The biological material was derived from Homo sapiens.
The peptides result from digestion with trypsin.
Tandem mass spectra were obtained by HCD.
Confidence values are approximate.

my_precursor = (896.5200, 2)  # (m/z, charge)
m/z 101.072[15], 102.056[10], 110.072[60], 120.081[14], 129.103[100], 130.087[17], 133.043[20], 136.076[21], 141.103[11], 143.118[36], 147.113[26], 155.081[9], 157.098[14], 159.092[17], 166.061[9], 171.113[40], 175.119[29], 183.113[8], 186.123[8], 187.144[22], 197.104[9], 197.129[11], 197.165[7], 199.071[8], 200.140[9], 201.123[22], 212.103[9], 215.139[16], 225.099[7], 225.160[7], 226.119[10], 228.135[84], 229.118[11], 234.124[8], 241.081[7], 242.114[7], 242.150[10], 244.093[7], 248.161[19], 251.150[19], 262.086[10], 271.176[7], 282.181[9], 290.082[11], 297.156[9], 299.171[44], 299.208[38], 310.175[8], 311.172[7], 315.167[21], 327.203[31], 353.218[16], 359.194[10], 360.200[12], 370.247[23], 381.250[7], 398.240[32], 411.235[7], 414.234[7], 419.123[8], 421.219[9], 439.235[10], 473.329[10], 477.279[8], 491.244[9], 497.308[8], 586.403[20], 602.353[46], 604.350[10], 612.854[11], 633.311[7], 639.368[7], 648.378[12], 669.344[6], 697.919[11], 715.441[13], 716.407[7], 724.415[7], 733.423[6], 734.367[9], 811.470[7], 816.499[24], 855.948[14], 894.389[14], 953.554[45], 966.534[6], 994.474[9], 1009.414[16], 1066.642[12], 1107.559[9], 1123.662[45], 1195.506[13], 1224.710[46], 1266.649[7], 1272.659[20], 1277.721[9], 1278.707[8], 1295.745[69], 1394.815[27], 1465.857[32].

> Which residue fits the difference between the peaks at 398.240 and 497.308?
Gap 99.068: valine (V), residue mass 99.068.

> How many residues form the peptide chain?
It has 18 residues.

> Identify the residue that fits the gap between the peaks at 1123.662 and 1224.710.
With a residue mass of 101.048, threonine (T) matches the gap of 101.048.

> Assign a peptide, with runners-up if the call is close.
  AVGVAVATGLHTELGKIR (90%)

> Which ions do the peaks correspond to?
[(102.06, "immonium E"), (110.07, "immonium H"), (129.10, "internal VG-CO"), (143.12, "a2"), (157.10, "internal VG"), (171.11, "b2"), (175.12, "y1"), (186.12, "internal GK"), (200.14, "a3"), (228.14, "b3"), (242.15, "internal AVA"), (251.15, "internal LH"), (271.18, "y2-NH3"), (299.21, "a4"), (327.20, "b4"), (370.25, "a5"), (398.24, "b5"), (497.31, "b6"), (586.40, "y5"), (604.35, "y11-NH3++"), (612.85, "y11++"), (639.37, "y12-H2O++"), (648.38, "y12++"), (697.92, "y13++"), (715.44, "y6"), (724.42, "y14-H2O++"), (733.42, "y14++"), (811.47, "y16++"), (816.50, "y7"), (953.55, "y8"), (1066.64, "y9"), (1123.66, "y10"), (1224.71, "y11"), (1277.72, "y12-H2O"), (1278.71, "y12-NH3"), (1295.75, "y12"), (1394.82, "y13"), (1465.86, "y14")]

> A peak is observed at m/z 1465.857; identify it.
The signal at m/z 1465.857 corresponds to y14, namely the last 14 residues (AVATGLHTELGKIR), charge 1+.